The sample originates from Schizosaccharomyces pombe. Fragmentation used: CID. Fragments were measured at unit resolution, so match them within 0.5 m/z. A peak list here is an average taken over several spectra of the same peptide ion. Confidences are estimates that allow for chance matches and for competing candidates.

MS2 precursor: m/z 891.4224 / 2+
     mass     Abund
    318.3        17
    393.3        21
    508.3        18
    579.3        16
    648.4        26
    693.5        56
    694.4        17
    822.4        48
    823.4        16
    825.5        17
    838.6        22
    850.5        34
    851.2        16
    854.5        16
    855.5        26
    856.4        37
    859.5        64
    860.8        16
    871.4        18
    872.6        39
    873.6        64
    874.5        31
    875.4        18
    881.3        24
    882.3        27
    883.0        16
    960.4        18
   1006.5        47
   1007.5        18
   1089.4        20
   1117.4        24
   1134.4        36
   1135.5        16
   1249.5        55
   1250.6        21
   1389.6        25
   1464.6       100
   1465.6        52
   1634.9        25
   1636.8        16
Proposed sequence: M[+15.9949]GISQDQIAENADFVK, probability 0.99
Modifications: oxidation on M1
Share of listed intensity explained: 60%
Cleavages seen: 10 of 15
Taxon: Schizosaccharomyces pombe
Residues the ladder does not order: G2-I3, S4-Q5, I8-A9, F14-K16
Assignments:
b_3	318.3
y_3	393.3
y_4	508.3
y_5	579.3
b_6	648.4
y_6	693.5
y_6+i	694.4
y_7	822.4
y_7+i	823.4
b_8-H2O	871.4
precursor-H2O^2	882.3
b_9	960.4
y_9	1006.5
y_9+i	1007.5
b_10	1089.4
y_10	1134.4
y_10+i	1135.5
y_11	1249.5
y_11+i	1250.6
b_13	1389.6
y_13	1464.6
y_13+i	1465.6
y_15	1634.9